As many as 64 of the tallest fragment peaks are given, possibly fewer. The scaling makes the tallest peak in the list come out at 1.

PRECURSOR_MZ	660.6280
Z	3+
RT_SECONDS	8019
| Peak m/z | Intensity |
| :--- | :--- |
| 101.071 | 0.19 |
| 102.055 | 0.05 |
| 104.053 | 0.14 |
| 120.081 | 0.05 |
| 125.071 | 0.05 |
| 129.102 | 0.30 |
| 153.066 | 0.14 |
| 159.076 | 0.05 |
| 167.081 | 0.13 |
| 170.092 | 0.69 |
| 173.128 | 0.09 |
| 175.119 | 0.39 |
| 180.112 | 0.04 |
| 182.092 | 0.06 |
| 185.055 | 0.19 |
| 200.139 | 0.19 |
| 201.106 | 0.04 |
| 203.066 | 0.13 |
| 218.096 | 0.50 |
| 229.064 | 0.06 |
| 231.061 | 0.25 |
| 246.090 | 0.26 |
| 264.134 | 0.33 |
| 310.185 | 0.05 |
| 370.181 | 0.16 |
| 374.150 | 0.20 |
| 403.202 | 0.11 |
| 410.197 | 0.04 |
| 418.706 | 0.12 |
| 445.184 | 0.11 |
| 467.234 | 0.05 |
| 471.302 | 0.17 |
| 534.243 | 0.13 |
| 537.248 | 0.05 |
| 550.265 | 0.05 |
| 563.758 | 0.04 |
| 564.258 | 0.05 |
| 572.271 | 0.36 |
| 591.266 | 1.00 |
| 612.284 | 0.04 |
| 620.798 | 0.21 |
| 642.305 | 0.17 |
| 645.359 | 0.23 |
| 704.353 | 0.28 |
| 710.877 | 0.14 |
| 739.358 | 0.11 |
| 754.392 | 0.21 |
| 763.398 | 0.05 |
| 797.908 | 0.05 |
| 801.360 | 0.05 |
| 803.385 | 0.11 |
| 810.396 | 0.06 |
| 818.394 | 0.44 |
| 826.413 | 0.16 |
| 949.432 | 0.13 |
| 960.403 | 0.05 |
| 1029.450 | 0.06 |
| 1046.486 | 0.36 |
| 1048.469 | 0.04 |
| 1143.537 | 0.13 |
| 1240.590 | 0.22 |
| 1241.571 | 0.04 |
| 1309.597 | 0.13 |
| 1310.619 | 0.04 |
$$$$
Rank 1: NMQAKS(+79.97)PPPMNLGMNNR (confidence 99%)
Monoisotopic mass: 1978.8577 Da
Bond coverage: 13 of 16
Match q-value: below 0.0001
Source protein: Myocyte-specific enhancer factor 2C (MEF2C, Q06413)
Protein's organism: Homo sapiens
Order not fixed by the main ion series: N1-M2, K5-S6
Fragment assignments:
175.12 → y1
403.20 → y3
534.24 → y4
591.27 → y5
704.35 → y6
818.39 → y7
949.43 → y8
1046.49 → y9
1143.54 → y10
572.27 → y10++
1240.59 → y11
620.80 → y11++
246.09 → b2
374.15 → b3
445.18 → b4
801.36 → y7-NH3
1029.45 → y9-NH3
563.76 → y10-NH3++
612.28 → y11-NH3++
229.06 → b2-NH3
642.31 → b6-H3PO4
739.36 → b7-H3PO4
370.18 → b7-H3PO4++
418.71 → b8-H3PO4++
467.23 → b9-H3PO4++
218.10 → a2
200.14 → int AK
537.25 → int PPPMN
101.07 → imm(Q)
104.05 → imm(M)
564.26 → y10-NH3++ M+1

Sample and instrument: The origin of the sample is Homo sapiens. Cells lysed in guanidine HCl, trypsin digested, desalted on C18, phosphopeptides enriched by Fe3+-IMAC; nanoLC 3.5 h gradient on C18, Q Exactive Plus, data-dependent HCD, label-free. Experimental condition: health: multiple myeloma; strain: AMO-1; extract: phosphopeptide enrichment (Fe3+-IMAC). The protease used was trypsin. Precursors were fragmented using HCD; instrument: Q Exactive Plus.